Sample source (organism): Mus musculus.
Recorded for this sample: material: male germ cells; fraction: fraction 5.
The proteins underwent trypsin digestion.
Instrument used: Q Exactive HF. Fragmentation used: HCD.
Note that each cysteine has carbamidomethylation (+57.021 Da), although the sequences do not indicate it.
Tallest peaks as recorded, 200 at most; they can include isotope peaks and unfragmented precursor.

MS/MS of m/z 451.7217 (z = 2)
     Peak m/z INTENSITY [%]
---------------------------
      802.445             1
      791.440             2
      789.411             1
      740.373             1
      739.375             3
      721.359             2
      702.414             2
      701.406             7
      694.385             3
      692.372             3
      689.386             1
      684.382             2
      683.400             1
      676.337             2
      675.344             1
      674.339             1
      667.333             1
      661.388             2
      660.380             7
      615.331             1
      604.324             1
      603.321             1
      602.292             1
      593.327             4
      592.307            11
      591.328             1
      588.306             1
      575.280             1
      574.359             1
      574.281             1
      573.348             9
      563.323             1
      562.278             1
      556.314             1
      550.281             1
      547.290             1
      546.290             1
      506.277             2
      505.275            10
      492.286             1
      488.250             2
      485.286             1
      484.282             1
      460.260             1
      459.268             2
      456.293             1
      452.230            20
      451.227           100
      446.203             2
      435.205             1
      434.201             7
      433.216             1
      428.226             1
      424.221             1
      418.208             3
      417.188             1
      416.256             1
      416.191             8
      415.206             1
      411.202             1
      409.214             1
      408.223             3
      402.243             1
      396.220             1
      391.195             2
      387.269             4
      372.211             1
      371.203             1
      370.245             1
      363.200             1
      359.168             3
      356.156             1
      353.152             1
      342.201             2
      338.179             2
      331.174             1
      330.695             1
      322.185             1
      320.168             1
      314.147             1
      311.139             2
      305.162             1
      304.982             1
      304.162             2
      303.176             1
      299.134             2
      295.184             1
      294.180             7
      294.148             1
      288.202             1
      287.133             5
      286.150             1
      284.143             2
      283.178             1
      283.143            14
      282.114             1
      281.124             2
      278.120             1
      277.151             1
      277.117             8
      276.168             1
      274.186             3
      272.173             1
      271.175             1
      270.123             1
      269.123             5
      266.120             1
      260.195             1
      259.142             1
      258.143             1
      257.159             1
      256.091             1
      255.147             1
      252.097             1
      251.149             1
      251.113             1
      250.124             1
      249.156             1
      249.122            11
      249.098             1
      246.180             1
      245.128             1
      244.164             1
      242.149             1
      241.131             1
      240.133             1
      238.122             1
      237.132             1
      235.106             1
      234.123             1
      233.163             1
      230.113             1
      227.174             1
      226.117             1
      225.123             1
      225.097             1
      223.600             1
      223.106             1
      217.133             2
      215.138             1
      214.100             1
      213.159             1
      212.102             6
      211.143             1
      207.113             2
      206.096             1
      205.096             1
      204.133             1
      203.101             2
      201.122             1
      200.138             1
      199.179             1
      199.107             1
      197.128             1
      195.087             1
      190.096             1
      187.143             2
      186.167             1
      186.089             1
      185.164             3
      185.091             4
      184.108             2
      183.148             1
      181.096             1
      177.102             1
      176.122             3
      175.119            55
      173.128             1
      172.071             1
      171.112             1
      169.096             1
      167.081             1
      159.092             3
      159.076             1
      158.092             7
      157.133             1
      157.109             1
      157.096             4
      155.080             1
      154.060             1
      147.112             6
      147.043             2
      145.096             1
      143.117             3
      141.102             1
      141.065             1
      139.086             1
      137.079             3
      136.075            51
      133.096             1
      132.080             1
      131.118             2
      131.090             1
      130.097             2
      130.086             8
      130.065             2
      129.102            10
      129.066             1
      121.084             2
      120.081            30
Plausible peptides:
* YFSPNFK, probability 0.99
Modifications: none | Molecular formula: C45H59N9O11 | Monoisotopic mass: 901.4334 Da | Error: -5.0 ppm | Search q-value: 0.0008 | Stretches of unproven order: none
Fragment ions: 120.081 [Imm-F]; 121.084 [Imm-F isotope]; 129.102 [y_1-H2O]; 130.086 [y_1-NH3]; 131.090 [y_1-NH3 isotope]; 136.075 [Imm-Y]; 137.079 [Imm-Y isotope]; 147.112 [y_1]; 276.168 [y_2-H2O]; 277.151 [y_2-NH3]; 281.124 [internal-SPN-H2O]; 283.143 [a_2]; 284.143 [a_2 isotope]; 294.180 [y_2]; 295.184 [y_2 isotope]; 299.134 [internal-SPN]; 311.139 [b_2]; 359.168 [internal-PNF]; 391.195 [y_3-NH3]; 408.223 [y_3]; 446.203 [internal-FSPN]; 488.250 [y_4-NH3]; 505.275 [y_4]; 506.277 [y_4 isotope]; 592.307 [y_5]; 721.359 [y_6-H2O]; 739.375 [y_6]; 740.373 [y_6 isotope]